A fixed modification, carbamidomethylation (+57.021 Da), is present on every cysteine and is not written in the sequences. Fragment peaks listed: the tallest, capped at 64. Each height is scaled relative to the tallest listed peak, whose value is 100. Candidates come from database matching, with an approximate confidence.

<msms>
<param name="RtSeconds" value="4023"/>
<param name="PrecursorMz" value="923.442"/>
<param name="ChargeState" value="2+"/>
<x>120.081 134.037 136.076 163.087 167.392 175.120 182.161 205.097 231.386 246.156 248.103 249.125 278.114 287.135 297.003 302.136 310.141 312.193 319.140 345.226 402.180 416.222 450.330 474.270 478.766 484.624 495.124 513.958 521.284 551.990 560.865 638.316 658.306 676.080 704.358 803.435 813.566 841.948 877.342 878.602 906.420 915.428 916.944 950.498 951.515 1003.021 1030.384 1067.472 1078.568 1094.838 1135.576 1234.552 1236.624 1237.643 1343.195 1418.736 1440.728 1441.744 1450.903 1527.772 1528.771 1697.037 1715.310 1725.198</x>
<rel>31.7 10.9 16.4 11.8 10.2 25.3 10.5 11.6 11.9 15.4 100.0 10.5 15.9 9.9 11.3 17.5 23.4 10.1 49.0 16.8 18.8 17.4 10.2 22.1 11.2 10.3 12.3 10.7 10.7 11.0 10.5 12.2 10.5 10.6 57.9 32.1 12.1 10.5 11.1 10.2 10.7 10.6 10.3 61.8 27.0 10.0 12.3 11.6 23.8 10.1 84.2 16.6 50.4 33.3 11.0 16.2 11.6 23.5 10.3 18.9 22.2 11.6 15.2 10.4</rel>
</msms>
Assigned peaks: 248.103: b2, 1135.576: y10, 950.498: y8, 704.358: y6, 1236.624: y11, 319.140: b3, 803.435: y7, 120.081: Imm-F, 175.120: y1, 1078.568: y9, 1528.771: y14 M+1, 474.270: y4, 1527.772: y14, 345.226: y3, 246.156: y2, 163.087: a1, 205.097: int(GF), 1440.728: y13, 249.125: int(FT), 287.135: int(TGQ)
Best match: [Carbamyl]-FGASGFTGQFVTEEVAR
Reliability: 0.99
Not ruled out: none
Calculated mass: 1844.8693 Da | Backbone bonds with an ion: 13 of 16 | Protein's organism: Homo sapiens | Measured neutral mass: 1844.869 Da

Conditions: Sampled organism(s): Homo sapiens. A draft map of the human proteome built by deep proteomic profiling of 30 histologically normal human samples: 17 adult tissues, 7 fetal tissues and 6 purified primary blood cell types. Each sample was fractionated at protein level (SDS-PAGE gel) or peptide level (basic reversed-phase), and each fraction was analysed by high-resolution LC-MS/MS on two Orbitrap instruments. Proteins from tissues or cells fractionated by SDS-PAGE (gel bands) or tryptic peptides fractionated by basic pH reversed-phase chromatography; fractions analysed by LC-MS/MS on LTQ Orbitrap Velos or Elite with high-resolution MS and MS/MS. The sample: clinical group: histologically normal; time: adult; material: monocytes; extract: basic reversed-phase peptide fractionation; method: basic reversed-phase fractionation, LTQ Orbitrap Elite; fraction: 27. MS2 fragmentation method: HCD.